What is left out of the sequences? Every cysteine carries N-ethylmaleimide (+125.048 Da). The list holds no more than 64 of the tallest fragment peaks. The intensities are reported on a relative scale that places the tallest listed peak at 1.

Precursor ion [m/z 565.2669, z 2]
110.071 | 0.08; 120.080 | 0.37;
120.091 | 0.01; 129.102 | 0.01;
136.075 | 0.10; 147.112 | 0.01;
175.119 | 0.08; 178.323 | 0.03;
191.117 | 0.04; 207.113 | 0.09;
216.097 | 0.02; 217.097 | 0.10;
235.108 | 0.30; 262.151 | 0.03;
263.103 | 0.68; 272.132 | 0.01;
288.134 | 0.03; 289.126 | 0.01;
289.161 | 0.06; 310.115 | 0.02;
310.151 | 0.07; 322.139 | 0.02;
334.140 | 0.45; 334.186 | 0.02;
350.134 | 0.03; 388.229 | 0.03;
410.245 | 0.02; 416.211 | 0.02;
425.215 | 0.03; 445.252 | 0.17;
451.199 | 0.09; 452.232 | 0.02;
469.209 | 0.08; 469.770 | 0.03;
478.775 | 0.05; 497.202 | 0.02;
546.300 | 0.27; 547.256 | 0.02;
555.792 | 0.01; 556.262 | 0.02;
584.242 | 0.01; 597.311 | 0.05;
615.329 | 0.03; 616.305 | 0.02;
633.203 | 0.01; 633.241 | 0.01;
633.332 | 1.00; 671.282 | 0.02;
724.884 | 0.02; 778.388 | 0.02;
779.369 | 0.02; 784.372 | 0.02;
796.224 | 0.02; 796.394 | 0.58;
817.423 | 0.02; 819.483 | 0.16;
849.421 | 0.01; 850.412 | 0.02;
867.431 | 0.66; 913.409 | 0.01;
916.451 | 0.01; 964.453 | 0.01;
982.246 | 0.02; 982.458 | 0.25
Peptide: FDAYSTGVNR
Probability correct: 99%
Competing matches: none in contention
Calculated mass: 1128.5200 Da; Mass error: -0.7 ppm; Explained intensity: 81%; Specificity: one end was not made by the enzyme; Order taken from the database: none
Ion assignments:
110.071 | 0.08 = ?; 120.080 | 0.37 = imm(F);
120.091 | 0.01 = ?; 129.102 | 0.01 = ?;
136.075 | 0.10 = imm(Y); 147.112 | 0.01 = ?;
175.119 | 0.08 = y1; 178.323 | 0.03 = ?;
191.117 | 0.04 = ?; 207.113 | 0.09 = ?;
216.097 | 0.02 = ?; 217.097 | 0.10 = ?;
235.108 | 0.30 = a2; 262.151 | 0.03 = ?;
263.103 | 0.68 = b2; 272.132 | 0.01 = y2-NH3;
288.134 | 0.03 = ?; 289.126 | 0.01 = ?;
289.161 | 0.06 = y2; 310.115 | 0.02 = ?;
310.151 | 0.07 = ?; 322.139 | 0.02 = internal AYS;
334.140 | 0.45 = b3; 334.186 | 0.02 = ?;
350.134 | 0.03 = internal DAY; 388.229 | 0.03 = y3;
410.245 | 0.02 = ?; 416.211 | 0.02 = ?;
425.215 | 0.03 = y8-H2O 2+; 445.252 | 0.17 = y4;
451.199 | 0.09 = ?; 452.232 | 0.02 = ?;
469.209 | 0.08 = a4; 469.770 | 0.03 = ?;
478.775 | 0.05 = ?; 497.202 | 0.02 = b4;
546.300 | 0.27 = y5; 547.256 | 0.02 = ?;
555.792 | 0.01 = ?; 556.262 | 0.02 = parent-H2O 2+;
584.242 | 0.01 = ?; 597.311 | 0.05 = ?;
615.329 | 0.03 = ?; 616.305 | 0.02 = y6-NH3;
633.203 | 0.01 = ?; 633.241 | 0.01 = ?;
633.332 | 1.00 = y6; 671.282 | 0.02 = ?;
724.884 | 0.02 = ?; 778.388 | 0.02 = y7-H2O;
779.369 | 0.02 = y7-NH3; 784.372 | 0.02 = ?;
796.224 | 0.02 = ?; 796.394 | 0.58 = y7;
817.423 | 0.02 = ?; 819.483 | 0.16 = ?;
849.421 | 0.01 = y8-H2O; 850.412 | 0.02 = y8-NH3;
867.431 | 0.66 = y8; 913.409 | 0.01 = ?;
916.451 | 0.01 = ?; 964.453 | 0.01 = y9-H2O;
982.246 | 0.02 = ?; 982.458 | 0.25 = y9

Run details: Organisms in this study: Yarrowia lipolytica and Rhodotorula toruloides. Experimental condition: strain: IFO0880; material: cells; method: label-free data-dependent acquisition, Orbitrap Fusion Lumos. The peptides result from digestion with trypsin. Tandem mass spectra were obtained by HCD.